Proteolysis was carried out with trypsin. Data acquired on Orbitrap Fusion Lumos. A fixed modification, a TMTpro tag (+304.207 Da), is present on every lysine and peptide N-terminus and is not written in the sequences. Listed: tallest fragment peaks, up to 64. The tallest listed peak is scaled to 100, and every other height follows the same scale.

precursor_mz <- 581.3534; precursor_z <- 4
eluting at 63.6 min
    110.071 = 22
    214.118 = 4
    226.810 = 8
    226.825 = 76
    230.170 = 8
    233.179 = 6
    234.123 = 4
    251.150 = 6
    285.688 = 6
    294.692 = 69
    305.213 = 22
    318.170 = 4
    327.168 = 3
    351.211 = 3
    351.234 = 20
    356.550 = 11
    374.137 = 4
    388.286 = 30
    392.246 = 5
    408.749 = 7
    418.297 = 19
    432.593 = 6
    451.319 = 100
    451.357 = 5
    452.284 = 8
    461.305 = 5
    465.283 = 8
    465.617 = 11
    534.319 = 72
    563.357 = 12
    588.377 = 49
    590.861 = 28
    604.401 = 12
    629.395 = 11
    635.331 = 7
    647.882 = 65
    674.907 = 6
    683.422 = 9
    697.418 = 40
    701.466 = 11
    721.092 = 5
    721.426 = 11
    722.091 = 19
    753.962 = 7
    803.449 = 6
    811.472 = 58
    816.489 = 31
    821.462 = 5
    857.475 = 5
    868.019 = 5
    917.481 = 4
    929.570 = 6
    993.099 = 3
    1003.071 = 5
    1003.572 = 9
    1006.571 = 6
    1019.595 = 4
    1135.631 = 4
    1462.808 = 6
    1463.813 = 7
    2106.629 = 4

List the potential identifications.
SENKLNVIDLHK, firm

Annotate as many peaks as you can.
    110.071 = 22 immonium H
    214.118 = 4 NV internal
    226.810 = 8 ?
    226.825 = 76 ?
    230.170 = 8 ?
    233.179 = 6 ?
    234.123 = 4 ?
    251.150 = 6 LH internal
    285.688 = 6 ?
    294.692 = 69 y2^2
    305.213 = 22 tag ion
    318.170 = 4 ?
    327.168 = 3 ?
    351.211 = 3 ?
    351.234 = 20 y3^2
    356.550 = 11 ?
    374.137 = 4 ?
    388.286 = 30 ?
    392.246 = 5 b1
    408.749 = 7 y4^2
    418.297 = 19 ?
    432.593 = 6 ?
    451.319 = 100 y1
    451.357 = 5 ?
    452.284 = 8 ?
    461.305 = 5 ?
    465.283 = 8 ?
    465.617 = 11 ?
    534.319 = 72 b4^2
    563.357 = 12 y9^3
    588.377 = 49 y2
    590.861 = 28 b5^2
    604.401 = 12 ?
    629.395 = 11 ?
    635.331 = 7 b3
    647.882 = 65 b6^2
    674.907 = 6 ?
    683.422 = 9 ?
    697.418 = 40 b7^2
    701.466 = 11 y3
    721.092 = 5 ?
    721.426 = 11 ?
    722.091 = 19 ?
    753.962 = 7 b8^2
    803.449 = 6 ?
    811.472 = 58 b9^2
    816.489 = 31 y4
    821.462 = 5 ?
    857.475 = 5 ?
    868.019 = 5 b10^2
    917.481 = 4 ?
    929.570 = 6 y5
    993.099 = 3 ?
    1003.071 = 5 ?
    1003.572 = 9 ?
    1006.571 = 6 ?
    1019.595 = 4 ?
    1135.631 = 4 ?
    1462.808 = 6 ?
    1463.813 = 7 ?
    2106.629 = 4 ?

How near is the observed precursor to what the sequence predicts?
The deviation from the calculated m/z of 581.3545 is -1.9 ppm.